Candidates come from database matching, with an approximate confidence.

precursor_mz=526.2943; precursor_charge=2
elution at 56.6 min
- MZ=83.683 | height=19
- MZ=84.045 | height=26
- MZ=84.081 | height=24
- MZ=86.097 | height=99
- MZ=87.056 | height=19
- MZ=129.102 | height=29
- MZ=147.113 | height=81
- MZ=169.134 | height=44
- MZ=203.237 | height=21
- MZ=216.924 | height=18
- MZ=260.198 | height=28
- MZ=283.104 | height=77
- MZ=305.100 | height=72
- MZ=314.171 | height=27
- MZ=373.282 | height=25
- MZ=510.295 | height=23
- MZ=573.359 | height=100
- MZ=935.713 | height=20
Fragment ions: 147.113 [y1 +K]; 260.198 [y2 +I]; 373.282 [y3 +I]; 573.359 [y5 +AE]; 283.104 [b3 +[Gln->pyro-Glu]-QGN]; 129.102 [y1-H2O]; 84.045 [a1]; 314.171 [int. AEI]; 510.295 [int. PVAEI]; 84.081 [imm. K-NH3]; 86.097 [imm. L/I]; 87.056 [imm. N]
Likeliest peptide: [Gln->pyro-Glu]-QGNPVAEIIK (99%)
Modified residues: cyclisation to pyroglutamate on the N-terminus | Chemical formula: C47H78N12O15 | Calculated mass: 1050.5710 Da | Error: +2.9 ppm | Share of listed intensity explained: 74% | Protein: Ribosome quality control complex subunit 2 (SMACR_01600, A0A8S8ZWV0) | Stretches of unproven order: Q1-N3, P4-V5, A6-E7

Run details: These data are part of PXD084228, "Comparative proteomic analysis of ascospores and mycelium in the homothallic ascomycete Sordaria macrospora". Sample organism: Sordaria macrospora. Sample details: genotype: wild type; medium: SWG medium. Proteins were digested with trypsin. Measured on Q Exactive HF (HCD).